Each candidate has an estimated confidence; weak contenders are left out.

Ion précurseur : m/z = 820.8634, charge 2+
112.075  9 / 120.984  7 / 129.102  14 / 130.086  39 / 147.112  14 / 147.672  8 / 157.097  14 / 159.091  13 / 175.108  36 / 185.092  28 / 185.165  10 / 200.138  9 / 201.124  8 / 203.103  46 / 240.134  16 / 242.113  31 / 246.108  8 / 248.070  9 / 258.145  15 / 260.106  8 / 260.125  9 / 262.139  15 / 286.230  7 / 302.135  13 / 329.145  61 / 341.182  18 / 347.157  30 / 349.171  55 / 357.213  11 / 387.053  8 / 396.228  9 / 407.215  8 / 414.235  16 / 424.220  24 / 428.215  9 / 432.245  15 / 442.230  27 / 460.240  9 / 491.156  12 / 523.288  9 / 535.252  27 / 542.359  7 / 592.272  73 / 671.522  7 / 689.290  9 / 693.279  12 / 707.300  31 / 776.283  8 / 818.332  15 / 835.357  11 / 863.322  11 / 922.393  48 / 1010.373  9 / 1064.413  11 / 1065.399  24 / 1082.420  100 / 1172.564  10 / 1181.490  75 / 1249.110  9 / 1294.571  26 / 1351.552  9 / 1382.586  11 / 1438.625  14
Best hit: TTGSIVC[Carbamidomethyl]SQDGWSDK - 99%
PTMs: carbamidomethylation on C7 | Formula: C67H105N19O27S | Error: -1.6 ppm | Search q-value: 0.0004
Assigned peaks: [(1082.420, "y9"), (1181.490, "y10"), (592.272, "y5"), (329.145, "b4-H2O"), (349.171, "y3"), (922.393, "y8"), (203.103, "b2"), (130.086, "y1-NH3"), (175.108, "a2"), (242.113, "b3-H2O"), (707.300, "y6"), (347.157, "b4"), (185.092, "b2-H2O"), (442.230, "b5-H2O"), (535.252, "y4"), (1294.571, "y11"), (1065.399, "y9-NH3"), (240.134, "int. GSI-H2O"), (818.332, "y7-NH3"), (258.145, "int. GSI"), (432.245, "a5"), (262.139, "y2"), (1438.625, "y13"), (147.112, "y1"), (129.102, "y1-H2O"), (159.091, "Imm-W"), (491.156, "int. C[Carbamidomethyl]SQD"), (1064.413, "y9-H2O"), (835.357, "y7"), (357.213, "int. GSIV"), (260.125, "b3"), (689.290, "y6-H2O"), (248.070, "int. C[Carbamidomethyl]S"), (460.240, "b5"), (201.124, "int. SI"), (260.106, "int. VC[Carbamidomethyl]"), (246.108, "int. TGS")]

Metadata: Enzyme: trypsin. Mass spectrometer used: Q Exactive.